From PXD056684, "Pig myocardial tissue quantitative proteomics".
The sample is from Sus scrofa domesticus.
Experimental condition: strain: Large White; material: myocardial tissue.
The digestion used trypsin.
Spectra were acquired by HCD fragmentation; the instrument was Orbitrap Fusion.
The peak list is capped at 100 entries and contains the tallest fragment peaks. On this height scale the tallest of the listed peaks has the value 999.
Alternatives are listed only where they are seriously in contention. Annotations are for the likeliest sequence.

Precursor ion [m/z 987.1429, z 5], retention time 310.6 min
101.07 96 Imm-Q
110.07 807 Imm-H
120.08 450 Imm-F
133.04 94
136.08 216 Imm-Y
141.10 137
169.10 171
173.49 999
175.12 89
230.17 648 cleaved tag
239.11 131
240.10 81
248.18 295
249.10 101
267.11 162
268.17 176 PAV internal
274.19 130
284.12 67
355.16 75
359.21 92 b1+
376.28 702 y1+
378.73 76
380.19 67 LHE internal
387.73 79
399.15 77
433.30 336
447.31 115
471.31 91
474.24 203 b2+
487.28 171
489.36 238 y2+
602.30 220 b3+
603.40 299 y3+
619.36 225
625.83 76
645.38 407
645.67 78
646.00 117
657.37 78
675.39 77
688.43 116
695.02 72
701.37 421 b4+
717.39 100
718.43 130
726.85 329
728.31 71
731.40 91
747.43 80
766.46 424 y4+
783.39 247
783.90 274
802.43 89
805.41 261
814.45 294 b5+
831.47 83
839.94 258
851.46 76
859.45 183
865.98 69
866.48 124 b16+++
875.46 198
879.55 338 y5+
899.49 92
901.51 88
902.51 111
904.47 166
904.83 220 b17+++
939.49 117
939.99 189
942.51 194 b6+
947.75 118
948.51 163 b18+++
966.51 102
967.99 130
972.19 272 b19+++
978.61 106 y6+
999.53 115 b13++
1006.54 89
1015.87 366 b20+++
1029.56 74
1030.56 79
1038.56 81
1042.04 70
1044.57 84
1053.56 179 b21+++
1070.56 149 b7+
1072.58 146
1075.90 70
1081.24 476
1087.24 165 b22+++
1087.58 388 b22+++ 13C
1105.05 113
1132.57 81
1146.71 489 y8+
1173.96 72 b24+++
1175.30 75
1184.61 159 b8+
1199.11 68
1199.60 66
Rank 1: (tmt)-EDQVLQQNPPK(tmt)FDK(tmt)IEDMAMLTFLHEPAVLYNLK(tmt)
Match confidence: 99%
Mods: a TMT 6/10/11-plex tag on the N-terminus, a TMT 6/10/11-plex tag on K11, a TMT 6/10/11-plex tag on K14 and a TMT 6/10/11-plex tag on K34; Molecular formula: C214[13C]16H364N48[15N]4O62S2; Mass error: -0.1 ppm; Explained intensity: 47%; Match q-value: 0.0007; Measured neutral mass: 4930.678 Da; Residues whose order the peaks leave open: P9-D13, K14-E16, F23-L24, H25-E26, P27-A28